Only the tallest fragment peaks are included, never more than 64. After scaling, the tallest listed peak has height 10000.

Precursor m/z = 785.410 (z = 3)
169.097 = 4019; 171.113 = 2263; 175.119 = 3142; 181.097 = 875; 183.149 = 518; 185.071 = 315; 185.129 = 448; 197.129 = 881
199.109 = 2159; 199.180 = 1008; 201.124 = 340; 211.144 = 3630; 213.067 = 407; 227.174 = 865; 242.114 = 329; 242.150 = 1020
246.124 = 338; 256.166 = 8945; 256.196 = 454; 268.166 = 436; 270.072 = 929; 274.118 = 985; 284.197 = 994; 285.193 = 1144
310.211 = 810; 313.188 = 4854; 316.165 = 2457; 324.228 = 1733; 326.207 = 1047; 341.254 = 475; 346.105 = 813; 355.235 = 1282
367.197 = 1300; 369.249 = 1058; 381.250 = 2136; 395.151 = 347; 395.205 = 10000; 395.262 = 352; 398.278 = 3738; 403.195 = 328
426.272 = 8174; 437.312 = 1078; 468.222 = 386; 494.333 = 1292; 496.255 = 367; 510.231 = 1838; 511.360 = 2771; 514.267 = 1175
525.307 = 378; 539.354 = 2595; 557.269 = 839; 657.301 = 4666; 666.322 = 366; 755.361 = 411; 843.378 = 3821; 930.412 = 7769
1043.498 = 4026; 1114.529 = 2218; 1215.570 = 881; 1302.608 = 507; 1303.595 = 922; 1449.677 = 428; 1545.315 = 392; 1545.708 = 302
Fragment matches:
175.119: y1
395.205: y3
510.231: y4
657.301: y5
843.378: y6
930.412: y7
1043.498: y8
1114.529: y9
1215.570: y10
1302.608: y11
1449.677: y12
256.166: b3
369.249: b4
426.272: b5
539.354: b6
341.254: a4
398.278: a5
511.360: a6
169.097: internal PA
171.113: internal LG
181.097: internal PT-H2O
183.149: internal IP-CO
185.129: internal AL
199.109: internal PT
199.180: internal LL-CO
201.124: internal LS
211.144: internal IP
227.174: internal LL
246.124: internal SW-CO
268.166: internal GIP
274.118: internal SW
284.197: internal LLG
316.165: internal PAF
355.235: internal ALLG
367.197: internal PTPA
381.250: internal LGIP
403.195: internal PAFS
514.267: internal PTPAF
Best candidate: AALLGIPTPAFSTALSWFDGYR
P(correct): 0.99
Modified residues: none; Molecular formula: C112H164N26O30; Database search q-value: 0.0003; Protein: 6-phosphogluconate dehydrogenase, decarboxylating (SMACR_02832, A0A8S9A005); Position in protein: 415-436

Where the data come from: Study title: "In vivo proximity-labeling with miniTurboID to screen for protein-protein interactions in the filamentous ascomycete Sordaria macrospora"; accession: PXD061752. The sample is from Sordaria macrospora. Sample conditions: material: mycelium, biotin affinity-enriched proteins; medium: Biomalt maize medium. The protein sample was treated with trypsin for digestion. The mass spectrometer used for acquisition was Q Exactive HF. Multiply charged fragments may be listed at their singly charged m/z, since the data were charge-deconvoluted.